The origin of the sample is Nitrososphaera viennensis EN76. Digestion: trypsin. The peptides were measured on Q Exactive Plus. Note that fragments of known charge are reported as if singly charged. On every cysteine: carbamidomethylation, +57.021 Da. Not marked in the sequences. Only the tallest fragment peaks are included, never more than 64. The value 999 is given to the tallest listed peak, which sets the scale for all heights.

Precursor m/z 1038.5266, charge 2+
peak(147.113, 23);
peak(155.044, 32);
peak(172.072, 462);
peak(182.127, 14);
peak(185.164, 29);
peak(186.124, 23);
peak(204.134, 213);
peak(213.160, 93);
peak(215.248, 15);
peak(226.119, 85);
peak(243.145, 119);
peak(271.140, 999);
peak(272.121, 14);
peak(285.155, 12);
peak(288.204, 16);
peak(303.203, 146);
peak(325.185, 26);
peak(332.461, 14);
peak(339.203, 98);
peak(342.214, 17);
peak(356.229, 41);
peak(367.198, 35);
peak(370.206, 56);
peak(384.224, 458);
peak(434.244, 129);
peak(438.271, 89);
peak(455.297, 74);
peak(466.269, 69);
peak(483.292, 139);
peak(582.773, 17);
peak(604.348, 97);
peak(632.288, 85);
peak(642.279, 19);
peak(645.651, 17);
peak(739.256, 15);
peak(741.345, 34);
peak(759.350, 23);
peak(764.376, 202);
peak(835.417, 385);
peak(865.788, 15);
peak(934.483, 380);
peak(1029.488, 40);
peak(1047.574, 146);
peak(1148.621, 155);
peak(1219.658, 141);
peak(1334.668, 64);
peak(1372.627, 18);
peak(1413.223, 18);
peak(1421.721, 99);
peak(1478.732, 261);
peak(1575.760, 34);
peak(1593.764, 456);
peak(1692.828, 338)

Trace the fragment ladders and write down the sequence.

Precursor at m/z 1038.5266 and 2+, hence neutral mass 2075.039 Da.

The y-ion series, read from the C-terminus, with a start of 19.018 (water plus a proton):
y1 147.113: +128.095 = K
y2 204.134: +57.021 = G
y3 303.203: +99.069 = V
y4 434.244: +131.041 = M
y6 604.348: +170.104 = perhaps A + V, or G + L/I (order unknown)
y7 764.376: +160.028 = C(+57.02)
y8 835.417: +71.041 = A
y9 934.483: +99.066 = V
y10 1047.574: +113.091 = L/I
y11 1148.621: +101.047 = T
y12 1219.658: +71.037 = A
y13 1334.668: +115.010 = D
y15 1478.732: +144.064 = perhaps G + S (order unknown)
y16 1593.764: +115.032 = D
y17 1692.828: +99.064 = V
Interval from the last y ion to the full peptide (MH+): 383.22 = residues not identified by this step

b ions: N-terminus first, starting mass one proton (1.007):
b2 172.072: +171.065 = perhaps G + N (order unknown)
b3 271.140: +99.068 = V
b4 384.224: +113.084 = L/I
b5 483.292: +99.068 = V
b(n) 1029.488: +546.196 = residues not identified by this step

What the steps support is (171.065 Da)VLVD(144.064 Da)DATLVAC(170.104 Da)MVGK; they leave the rest open. I and L are not distinguished.

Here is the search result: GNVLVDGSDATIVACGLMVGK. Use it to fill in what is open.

GN weighs 171.064, for the gap of 171.065.
GS weighs 144.053, for the gap of 144.064.
GL weighs 170.106, for the gap of 170.104.
Whole peptide: calculated 2075.039 Da, measured 2075.039.

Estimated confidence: almost certain, 99%
Explained peaks: 147.113 = y1+, 155.044 = b2-NH3+, 172.072 = b2+, 185.164 = internal VL-CO, 186.124 = y2-H2O+, 204.134 = y2+, 213.160 = internal VL, 243.145 = a3+, 271.140 = b3+, 303.203 = y3+, 356.229 = a4+, 367.198 = b4-NH3+, 384.224 = b4+, 434.244 = y4+, 455.297 = a5+, 466.269 = b5-NH3+, 483.292 = b5+, 604.348 = y6+, 764.376 = y7+, 835.417 = y8+, 934.483 = y9+, 1029.488 = b11+, 1047.574 = y10+, 1148.621 = y11+, 1219.658 = y12+, 1334.668 = y13+, 1421.721 = y14+, 1478.732 = y15+, 1575.760 = y16-H2O+, 1593.764 = y16+, 1692.828 = y17+